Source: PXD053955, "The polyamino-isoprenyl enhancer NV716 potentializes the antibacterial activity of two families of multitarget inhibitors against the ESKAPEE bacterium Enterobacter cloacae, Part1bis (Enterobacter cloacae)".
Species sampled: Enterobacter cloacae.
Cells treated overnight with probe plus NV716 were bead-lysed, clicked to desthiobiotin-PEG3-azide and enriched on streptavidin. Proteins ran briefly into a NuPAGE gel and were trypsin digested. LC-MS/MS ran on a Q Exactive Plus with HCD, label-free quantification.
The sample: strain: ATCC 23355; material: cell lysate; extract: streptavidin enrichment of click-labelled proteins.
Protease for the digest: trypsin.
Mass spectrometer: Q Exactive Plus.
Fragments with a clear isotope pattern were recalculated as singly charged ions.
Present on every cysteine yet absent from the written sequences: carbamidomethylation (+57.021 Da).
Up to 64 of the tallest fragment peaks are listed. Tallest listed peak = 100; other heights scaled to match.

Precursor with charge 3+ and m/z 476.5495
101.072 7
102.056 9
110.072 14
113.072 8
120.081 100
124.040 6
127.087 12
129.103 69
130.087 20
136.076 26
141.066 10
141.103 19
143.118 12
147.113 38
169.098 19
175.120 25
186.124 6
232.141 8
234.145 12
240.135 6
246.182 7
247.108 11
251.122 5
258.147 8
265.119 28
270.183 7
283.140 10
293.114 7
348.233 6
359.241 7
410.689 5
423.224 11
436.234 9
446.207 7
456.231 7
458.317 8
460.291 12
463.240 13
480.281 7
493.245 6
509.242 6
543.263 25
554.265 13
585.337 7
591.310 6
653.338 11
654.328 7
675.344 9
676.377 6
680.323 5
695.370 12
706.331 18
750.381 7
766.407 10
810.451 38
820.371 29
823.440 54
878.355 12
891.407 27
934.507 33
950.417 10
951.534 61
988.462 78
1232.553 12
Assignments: 120.081 [imm(F)], 988.462 [y9], 820.371 [y7], 265.119 [a2], 891.407 [y8], 136.076 [imm(Y)], 175.120 [y1], 543.263 [y5], 706.331 [y6], 110.072 [imm(H)], 283.140 [int. PAN], 102.056 [a1], 232.141 [y2], 446.207 [y8(2+)], 456.231 [y4], 293.114 [b2], 410.689 [y7(2+)]
First choice: EYFPANYSSHGR (high)
Mods: none
Molecular formula: C64H86N18O20
Explained intensity: 38%
Protein: Ribonuclease E (rne, A0A7H8UIZ4)
Position in protein: 76-87
Organism: Enterobacter cloacae
Observed mass: 1426.627 Da
Residues whose order the peaks leave open: E1-Y2, S9-H10